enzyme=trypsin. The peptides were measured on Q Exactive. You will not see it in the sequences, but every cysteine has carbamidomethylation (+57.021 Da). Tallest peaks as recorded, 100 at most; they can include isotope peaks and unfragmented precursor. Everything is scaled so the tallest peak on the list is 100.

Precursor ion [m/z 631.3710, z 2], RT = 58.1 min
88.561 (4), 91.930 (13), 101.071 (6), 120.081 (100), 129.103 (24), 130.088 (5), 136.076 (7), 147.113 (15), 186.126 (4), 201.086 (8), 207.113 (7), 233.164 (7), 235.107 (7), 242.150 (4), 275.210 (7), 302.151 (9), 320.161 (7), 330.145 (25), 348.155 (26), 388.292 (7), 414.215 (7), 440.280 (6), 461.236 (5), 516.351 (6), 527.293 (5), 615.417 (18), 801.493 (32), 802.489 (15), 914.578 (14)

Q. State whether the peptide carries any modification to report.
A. Yes, the peptide carries acetylation on the N-terminus.

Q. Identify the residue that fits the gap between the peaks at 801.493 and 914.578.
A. The observed gap, 113.085, agrees with the residue mass of leucine or isoleucine (L/I), 113.084.

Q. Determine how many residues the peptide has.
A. It contains 10 residues.

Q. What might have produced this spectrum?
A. [Acetyl]-ASFIWVQLKK, 99%

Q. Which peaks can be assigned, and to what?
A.
101.071  imm Q
120.081  imm F
129.103  y1-H2O
130.088  y1-NH3
147.113  y1
201.086  b2
207.113  int. SF-CO
235.107  int. SF
242.150  int. QL
275.210  y2
320.161  a3
330.145  b3-H2O
348.155  b3
388.292  y3
414.215  int. WVQ
461.236  b4
516.351  y4
527.293  int. IWVQ
615.417  y5
801.493  y6
914.578  y7

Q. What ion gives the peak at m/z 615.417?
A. Identity of m/z 615.417: y5 - the last 5 residues (VQLKK), charge 1+.